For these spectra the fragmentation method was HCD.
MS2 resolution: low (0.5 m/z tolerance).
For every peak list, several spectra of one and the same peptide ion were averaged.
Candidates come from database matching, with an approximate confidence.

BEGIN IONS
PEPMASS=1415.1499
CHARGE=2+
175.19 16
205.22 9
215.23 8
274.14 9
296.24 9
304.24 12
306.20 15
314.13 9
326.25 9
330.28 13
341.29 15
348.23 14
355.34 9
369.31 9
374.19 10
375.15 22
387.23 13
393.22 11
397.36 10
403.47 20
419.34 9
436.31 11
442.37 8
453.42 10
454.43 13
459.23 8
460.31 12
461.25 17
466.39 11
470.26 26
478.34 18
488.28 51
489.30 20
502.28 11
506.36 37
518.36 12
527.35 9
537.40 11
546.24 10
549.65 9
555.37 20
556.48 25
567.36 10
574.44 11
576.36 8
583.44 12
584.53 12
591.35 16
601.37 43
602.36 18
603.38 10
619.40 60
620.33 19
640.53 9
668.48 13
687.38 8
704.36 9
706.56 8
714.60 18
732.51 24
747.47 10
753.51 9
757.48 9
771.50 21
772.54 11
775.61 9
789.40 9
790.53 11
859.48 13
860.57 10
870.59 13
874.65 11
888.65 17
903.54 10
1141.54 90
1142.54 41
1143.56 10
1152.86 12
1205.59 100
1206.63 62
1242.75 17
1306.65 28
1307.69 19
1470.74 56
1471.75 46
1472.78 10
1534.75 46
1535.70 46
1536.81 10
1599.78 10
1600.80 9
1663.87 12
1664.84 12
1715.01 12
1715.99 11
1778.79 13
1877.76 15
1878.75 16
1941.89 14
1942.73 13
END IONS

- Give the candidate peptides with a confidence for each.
  TGM(+15.99)SLIIGVYDEPMTPGQC(+57.02)NM(+15.99)VVER
Assignment confidence: 99%

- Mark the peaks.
  175.19 y1
304.24 y2
306.20 b3
375.15 b4-H2O
393.22 b4
478.34 a5
488.28 b5-H2O
489.30 b5-H2O M+1
502.28 y4
506.36 b5
591.35 a6
601.37 b6-H2O
602.36 b6-H2O M+1
619.40 b6
620.33 b6 M+1
732.51 b7
771.50 b8-H2O
772.54 b8-H2O M+1
789.40 b8
870.59 b9-H2O
888.65 b9
1205.59 y10
1206.63 y10 M+1
1306.65 y11
1307.69 y11 M+1
1534.75 y13
1535.70 y13 M+1
1663.87 y14
1664.84 y14 M+1
1778.79 y15
1941.89 y16
1942.73 y16 M+1

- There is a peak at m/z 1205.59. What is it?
  m/z 1205.59 is labelled y10, which refers to the last 10 residues (PGQCNMVVER), charge 1+.

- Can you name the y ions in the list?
  y1, y2, y4, y10, y11, y13, y14, y15 and y16.

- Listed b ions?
  b3, b4, b5, b6, b7, b8 and b9.

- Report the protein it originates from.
  Profilin-4 (PRO4, O22655), residues 97 to 121.